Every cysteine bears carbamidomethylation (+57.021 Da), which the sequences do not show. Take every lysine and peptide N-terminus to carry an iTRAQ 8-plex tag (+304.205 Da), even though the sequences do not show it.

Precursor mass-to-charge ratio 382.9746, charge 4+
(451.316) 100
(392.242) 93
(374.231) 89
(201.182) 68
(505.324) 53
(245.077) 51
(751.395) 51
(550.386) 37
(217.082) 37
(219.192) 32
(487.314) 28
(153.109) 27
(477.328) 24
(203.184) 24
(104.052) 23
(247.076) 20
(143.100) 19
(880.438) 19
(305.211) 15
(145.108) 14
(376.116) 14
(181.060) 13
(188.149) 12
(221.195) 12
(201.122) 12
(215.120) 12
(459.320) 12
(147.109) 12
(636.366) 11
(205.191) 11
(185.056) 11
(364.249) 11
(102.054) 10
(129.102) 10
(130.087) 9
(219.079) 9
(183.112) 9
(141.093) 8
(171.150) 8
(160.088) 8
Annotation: 102.05 (imm(E)), 104.05 (imm(M)), 217.08 (int(DE-CO)), 219.08 (int(MD-CO)), 245.08 (int(DE)), 247.08 (int(MD)), 305.21 (cleaved tag), 364.25 (a1), 376.12 (int(MDE)), 392.24 (b1), 451.32 (y1), 477.33 (a2), 487.31 (b2-H2O), 505.32 (b2), 550.39 (y2), 636.37 (b3), 751.40 (b4), 880.44 (b5)
Top hit: SLMDEVVK (confidence 0.99)
Chemical formula: C53[13C]14H117N15[15N]2O20S
Theoretical neutral mass: 1527.8792 Da
Bonds covered: 7 of 7
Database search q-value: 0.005
Organism: Mus musculus
Measured neutral mass: 1527.869 Da
Residues whose order the peaks leave open: none

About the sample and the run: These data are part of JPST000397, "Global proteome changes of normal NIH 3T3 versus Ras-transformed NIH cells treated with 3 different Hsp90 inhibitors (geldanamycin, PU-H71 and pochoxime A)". Organism: Mus musculus. Experimental condition: material: cultured fibroblast cells; time: 24 h treatment; medium: DMEM with 10% fetal bovine serum; mixed in run: normal NIH-3T3 and Ras-transformed NIH-3T3 cells treated with vehicle (DMSO), geldanamycin, PU-H71 or pochoxime A. The protease here was trypsin. Run on TripleTOF 5600.